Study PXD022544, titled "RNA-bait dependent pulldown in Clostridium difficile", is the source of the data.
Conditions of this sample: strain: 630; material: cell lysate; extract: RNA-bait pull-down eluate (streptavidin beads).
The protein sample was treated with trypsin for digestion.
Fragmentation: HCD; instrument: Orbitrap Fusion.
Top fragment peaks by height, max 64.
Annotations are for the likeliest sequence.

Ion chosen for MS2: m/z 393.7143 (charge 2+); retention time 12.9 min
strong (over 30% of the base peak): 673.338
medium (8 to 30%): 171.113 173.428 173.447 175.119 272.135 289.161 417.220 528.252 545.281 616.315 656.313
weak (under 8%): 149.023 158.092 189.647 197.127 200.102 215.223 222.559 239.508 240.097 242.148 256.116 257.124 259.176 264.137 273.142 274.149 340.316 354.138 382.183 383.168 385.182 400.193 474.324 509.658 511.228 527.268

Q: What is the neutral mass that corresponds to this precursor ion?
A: In daltons, 785.414, from (m/z − 1.00728) × 2.

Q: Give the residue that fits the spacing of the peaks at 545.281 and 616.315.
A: The gap is 71.034, which matches alanine (A), residue mass 71.037.

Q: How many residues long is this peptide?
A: It contains 7 residues.

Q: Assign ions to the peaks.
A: 158.092 = y1-NH3, 171.113 = b2, 175.119 = y1, 200.102 = int. AQ, 242.148 = b3, 257.124 = int. QQ, 272.135 = y2-NH3, 273.142 = y4++, 289.161 = y2, 385.182 = int. GAQQ, 400.193 = y3-NH3, 417.220 = y3, 527.268 = y4-H2O, 528.252 = y4-NH3, 545.281 = y4, 616.315 = y5, 656.313 = y6-NH3, 673.338 = y6

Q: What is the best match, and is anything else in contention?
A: LGAQQNR
P(correct): 99%